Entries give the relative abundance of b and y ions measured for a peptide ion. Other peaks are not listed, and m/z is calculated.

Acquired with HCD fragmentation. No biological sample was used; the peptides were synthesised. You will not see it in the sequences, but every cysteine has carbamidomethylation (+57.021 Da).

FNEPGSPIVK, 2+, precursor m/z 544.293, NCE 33
• 697.424;1.000 y(7)
• 262.119;0.550 b(2)
• 456.318;0.250 y(4)
• 600.372;0.200 y(6)
• 349.216;0.150 y(7)^2+
• 826.467;0.130 y(8)
• 147.113;0.110 y(1)
• 391.161;0.110 b(3)
• 246.181;0.090 y(2)
• 543.350;0.060 y(5)
• 940.510;0.050 y(9)
• 359.265;0.010 y(3)

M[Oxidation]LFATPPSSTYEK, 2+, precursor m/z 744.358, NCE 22
• 908.436;1.000 y(8)
• 261.127;0.410 b(2)
• 408.195;0.410 b(3)
• 580.280;0.400 b(5)
• 1009.484;0.310 y(9)
• 1080.521;0.310 y(10)
• 1227.589;0.270 y(11)
• 479.232;0.180 b(4)
• 811.383;0.040 y(7)
• 147.113;0.030 y(1)
• 454.722;0.030 y(8)^2+
• 614.298;0.020 y(11)^2+
• 276.155;0.010 y(2)
• 439.219;0.010 y(3)
• 1341.603;0.010 b(12)

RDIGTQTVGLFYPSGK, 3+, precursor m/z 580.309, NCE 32
• 388.219;1.000 y(4)
• 868.456;0.770 y(8)
• 772.395;0.430 b(7)
• 698.351;0.350 y(6)
• 551.282;0.340 y(5)
• 671.347;0.320 b(6)
• 928.485;0.280 b(9)
• 543.289;0.210 b(5)
• 386.701;0.140 b(7)^2+
• 811.435;0.110 y(7)
• 442.241;0.100 b(4)
• 967.525;0.090 y(9)
• 291.166;0.080 y(3)
• 204.134;0.060 y(2)
• 871.463;0.060 b(8)
• 1041.569;0.060 b(10)
• 385.219;0.050 b(3)
• 464.746;0.050 b(9)^2+
• 1068.572;0.050 y(10)
• 147.113;0.040 y(1)
• 272.135;0.030 b(2)
• 336.177;0.020 b(6)^2+
• 349.679;0.020 y(6)^2+
• 406.221;0.020 y(7)^2+
• 1188.637;0.020 b(11)

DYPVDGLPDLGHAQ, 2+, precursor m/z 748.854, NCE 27
• 609.809;1.000 y(12)^2+
• 737.358;0.660 y(7)
• 1022.490;0.230 y(10)
• 907.463;0.140 y(9)
• 376.150;0.090 b(3)
• 1218.611;0.080 y(12)
• 279.098;0.070 b(2)
• 369.182;0.070 y(7)^2+
• 525.278;0.070 y(5)
• 760.351;0.060 b(7)
• 412.194;0.050 y(4)
• 1121.559;0.050 y(11)
• 147.076;0.040 y(1)
• 850.442;0.040 y(8)
• 355.172;0.030 y(3)
• 475.219;0.030 b(4)
• 647.267;0.030 b(6)
• 218.114;0.020 y(2)
• 640.305;0.020 y(6)
• 691.341;0.020 y(13)^2+

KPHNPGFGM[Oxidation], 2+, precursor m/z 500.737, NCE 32
• 166.053;1.000 y(1)
• 223.075;0.930 y(2)
• 524.217;0.880 y(5)
• 226.155;0.600 b(2)
• 778.399;0.420 b(7)
• 835.421;0.310 b(8)
• 363.214;0.280 b(3)
• 477.257;0.280 b(4)
• 631.331;0.230 b(6)
• 370.143;0.150 y(3)
• 418.214;0.140 b(8)^2+
• 316.169;0.110 b(6)^2+
• 775.319;0.110 y(7)
• 872.372;0.110 y(8)
• 638.260;0.100 y(6)
• 389.703;0.080 b(7)^2+